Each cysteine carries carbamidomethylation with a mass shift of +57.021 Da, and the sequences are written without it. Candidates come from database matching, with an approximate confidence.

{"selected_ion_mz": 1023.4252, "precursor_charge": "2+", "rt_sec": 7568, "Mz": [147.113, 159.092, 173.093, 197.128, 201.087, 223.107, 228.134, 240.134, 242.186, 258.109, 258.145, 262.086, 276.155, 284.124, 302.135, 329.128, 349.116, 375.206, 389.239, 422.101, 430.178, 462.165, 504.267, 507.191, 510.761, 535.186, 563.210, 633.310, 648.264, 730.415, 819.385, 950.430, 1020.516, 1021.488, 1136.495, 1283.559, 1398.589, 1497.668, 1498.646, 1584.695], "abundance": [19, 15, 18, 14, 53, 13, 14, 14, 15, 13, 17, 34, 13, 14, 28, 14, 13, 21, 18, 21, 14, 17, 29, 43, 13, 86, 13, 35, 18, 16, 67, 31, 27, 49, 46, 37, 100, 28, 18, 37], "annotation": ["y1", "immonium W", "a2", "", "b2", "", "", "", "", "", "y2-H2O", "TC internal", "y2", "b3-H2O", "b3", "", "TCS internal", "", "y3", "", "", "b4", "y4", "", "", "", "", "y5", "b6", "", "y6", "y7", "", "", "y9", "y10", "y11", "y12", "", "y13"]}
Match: AETCSVDFDAMWEDLEK
Probability correct: 99%
Bond coverage: 14 of 16; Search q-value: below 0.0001; From protein: Aspartate aminotransferase (NEMVEDRAFT_v1g246662, A7SPW2); Position in protein: 162-178; Protein's organism: Nematostella vectensis; Order not fixed by the main ion series: A1-E2, D9-A10

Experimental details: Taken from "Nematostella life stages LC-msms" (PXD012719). The sample under study is from Nematostella vectensis. Proteolytic enzyme: trypsin. Acquisition: HCD on Q Exactive.